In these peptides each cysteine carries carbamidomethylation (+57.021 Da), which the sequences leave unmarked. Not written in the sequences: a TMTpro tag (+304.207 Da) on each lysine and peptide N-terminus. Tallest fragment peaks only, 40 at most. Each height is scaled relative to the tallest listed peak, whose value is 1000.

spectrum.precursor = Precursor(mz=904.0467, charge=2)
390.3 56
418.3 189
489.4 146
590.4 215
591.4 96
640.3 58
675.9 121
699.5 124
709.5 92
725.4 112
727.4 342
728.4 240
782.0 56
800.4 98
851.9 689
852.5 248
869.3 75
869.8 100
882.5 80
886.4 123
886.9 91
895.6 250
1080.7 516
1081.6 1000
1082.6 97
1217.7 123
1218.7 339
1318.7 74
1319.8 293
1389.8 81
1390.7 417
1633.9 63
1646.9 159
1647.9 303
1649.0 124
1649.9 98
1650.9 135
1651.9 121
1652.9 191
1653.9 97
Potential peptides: {"LATHPALAQAAVIAR": 0.99}
Mods: only the fixed ones
Elemental formula: C75[13C]7H140N22[15N]2O21
Monoisotopic mass: 1806.0800 Da
Mass error: -0.7 ppm
Intensity explained: 31%
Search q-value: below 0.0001
From protein: Siderophore biosynthesis non-ribosomal peptide synthetase modules (KY5_3423, A0A291Q9R1)
Organism: Streptomyces formicae
Peak annotations: 390.3 (a(1)) | 418.3 (b(1)) | 489.4 (b(2)) | 590.4 (b(3)) | 591.4 (b(3) iso1) | 640.3 (b(10)++) | 699.5 (a(4)) | 709.5 (b(4)-H2O) | 727.4 (b(4)) | 728.4 (y(7)) | 782.0 (b(13)++) | 1080.7 (y(11)) | 1217.7 (y(12)) | 1318.7 (y(13)) | 1389.8 (y(14))

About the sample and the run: The sample was taken from Streptomyces formicae. Conditions of this sample: material: whole-cell biomass; medium: SFM agar; time: 5 days growth. The digest was prepared with trypsin. Acquired on Orbitrap Eclipse with CID. Fragment masses are of low resolution, good to about 0.5 m/z.